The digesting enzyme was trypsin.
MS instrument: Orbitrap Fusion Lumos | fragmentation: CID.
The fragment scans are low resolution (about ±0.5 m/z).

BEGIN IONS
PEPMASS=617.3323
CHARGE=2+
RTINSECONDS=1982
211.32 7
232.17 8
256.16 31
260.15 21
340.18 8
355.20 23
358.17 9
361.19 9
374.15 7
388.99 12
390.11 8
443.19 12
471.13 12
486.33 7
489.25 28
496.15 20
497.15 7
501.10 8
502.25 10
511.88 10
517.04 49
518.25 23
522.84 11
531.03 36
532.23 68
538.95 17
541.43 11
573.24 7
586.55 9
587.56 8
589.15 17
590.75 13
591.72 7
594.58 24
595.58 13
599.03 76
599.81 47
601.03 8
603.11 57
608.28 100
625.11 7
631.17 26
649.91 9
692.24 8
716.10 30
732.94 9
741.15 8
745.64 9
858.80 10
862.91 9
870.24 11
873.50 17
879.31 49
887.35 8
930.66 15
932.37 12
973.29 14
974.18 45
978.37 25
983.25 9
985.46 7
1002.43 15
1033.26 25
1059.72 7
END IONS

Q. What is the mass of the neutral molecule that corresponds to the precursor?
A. (m/z − 1.00728) × 2 = 1232.650 Da.

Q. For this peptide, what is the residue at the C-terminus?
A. The residue is arginine (R).

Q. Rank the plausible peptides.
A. GVVVYLNQEGR
ID confidence: near certain

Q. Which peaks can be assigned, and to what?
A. y2 (232.17) | b3 (256.16) | b4 (355.20) | y3 (361.19) | y4-H2O (471.13) | y4 (489.25) | y5 (603.11) | precursor-H2O²⁺ (608.28) | b6 (631.17) | y6 (716.10) | b8 (873.50) | y7 (879.31) | y8 (978.37) | b9-NH3 (985.46) | b9 (1002.43)

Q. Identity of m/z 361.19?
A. The signal at m/z 361.19 corresponds to y3, namely the last 3 residues (EGR), charge 1+.

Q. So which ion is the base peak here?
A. Identity of m/z 608.28: precursor-H2O²⁺ - the whole peptide after loss of water.